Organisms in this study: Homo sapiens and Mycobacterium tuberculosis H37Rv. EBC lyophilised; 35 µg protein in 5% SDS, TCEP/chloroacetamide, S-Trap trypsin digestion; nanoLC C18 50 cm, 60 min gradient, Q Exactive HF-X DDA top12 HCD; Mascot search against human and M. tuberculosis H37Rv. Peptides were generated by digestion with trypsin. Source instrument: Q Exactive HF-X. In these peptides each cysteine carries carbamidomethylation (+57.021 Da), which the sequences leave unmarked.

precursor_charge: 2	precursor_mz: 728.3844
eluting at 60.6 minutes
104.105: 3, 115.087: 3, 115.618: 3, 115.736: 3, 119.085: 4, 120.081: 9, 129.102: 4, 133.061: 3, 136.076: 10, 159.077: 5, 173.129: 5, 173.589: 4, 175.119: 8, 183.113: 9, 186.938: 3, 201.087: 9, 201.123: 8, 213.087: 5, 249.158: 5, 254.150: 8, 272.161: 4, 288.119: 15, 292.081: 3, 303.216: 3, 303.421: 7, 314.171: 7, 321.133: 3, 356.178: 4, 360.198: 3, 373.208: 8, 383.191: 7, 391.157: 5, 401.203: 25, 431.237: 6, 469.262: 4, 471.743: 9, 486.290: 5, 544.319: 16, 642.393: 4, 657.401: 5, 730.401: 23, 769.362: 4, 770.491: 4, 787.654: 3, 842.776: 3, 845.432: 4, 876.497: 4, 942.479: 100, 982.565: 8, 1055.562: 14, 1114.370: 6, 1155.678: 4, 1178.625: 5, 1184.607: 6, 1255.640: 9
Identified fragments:
ion	m/z
y1	175.119
y3	360.198
y4	431.237
y5	544.319
y6	730.401
y7	845.432
y8	942.479
y8^2	471.743
y9	1055.562
y10	1184.607
y11	1255.640
b2	201.123
b3	272.161
b4	401.203
b2-H2O	183.113
b3-H2O	254.150
b4-H2O	383.191
a2	173.129
a4	373.208
int(SA)	159.077
int(AE)	201.087
int(PD)	213.087
int(SAE)	288.119
int(AEL)	314.171
First choice: LSAELPDWLAANR
Probability: 99%
Molecular formula: C65H102N18O20
Error: +1.7 ppm
Explained intensity: 69%
Bonds covered: 10 of 12
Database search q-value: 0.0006
Protein match: MPT51/MPB51 antigen (mpt51, P9WQN7)
Residues: 120-132
Precursor neutral mass: 1454.754 Da
Order not fixed by the main ion series: L1-S2, A11-N12